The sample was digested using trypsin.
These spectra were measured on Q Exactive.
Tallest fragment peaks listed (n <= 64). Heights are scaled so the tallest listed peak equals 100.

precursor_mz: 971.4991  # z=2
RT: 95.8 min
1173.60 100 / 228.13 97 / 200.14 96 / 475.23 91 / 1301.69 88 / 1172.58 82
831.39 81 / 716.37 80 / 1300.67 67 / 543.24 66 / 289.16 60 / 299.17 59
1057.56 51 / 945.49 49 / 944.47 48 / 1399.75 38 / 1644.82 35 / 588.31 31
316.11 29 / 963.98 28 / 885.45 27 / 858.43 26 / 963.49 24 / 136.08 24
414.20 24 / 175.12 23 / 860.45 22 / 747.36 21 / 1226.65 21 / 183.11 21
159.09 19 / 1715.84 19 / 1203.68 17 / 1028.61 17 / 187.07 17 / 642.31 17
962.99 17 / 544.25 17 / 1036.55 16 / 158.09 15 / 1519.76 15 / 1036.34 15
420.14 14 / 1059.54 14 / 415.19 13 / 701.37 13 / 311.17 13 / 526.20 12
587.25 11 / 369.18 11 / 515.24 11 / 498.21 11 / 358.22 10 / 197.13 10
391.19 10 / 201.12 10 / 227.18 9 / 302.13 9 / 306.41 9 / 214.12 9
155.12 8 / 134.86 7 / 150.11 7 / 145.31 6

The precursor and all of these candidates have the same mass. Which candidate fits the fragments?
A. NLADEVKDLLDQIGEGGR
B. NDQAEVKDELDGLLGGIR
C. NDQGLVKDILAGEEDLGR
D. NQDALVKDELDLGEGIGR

A: NLADEVKDLLDQIGEGGR. The matched b and y ions number 18 for A, 1 for B, 1 for C and 3 for D.

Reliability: 99%
Peak identities: 175.12 y1; 289.16 y3; 475.23 y5; 588.31 y6; 716.37 y7; 831.39 y8; 944.47 y9; 1057.56 y10; 1172.58 y11; 1300.67 y12; 1399.75 y13; 228.13 b2; 299.17 b3; 414.20 b4; 543.24 b5; 642.31 b6; 885.45 b8; 1226.65 b11; 158.09 y1-NH3; 526.20 b5-NH3; 200.14 a2; 962.99 p-NH3²⁺; 187.07 internal AD; 316.11 internal ADE; 963.49 p-NH3²⁺ iso1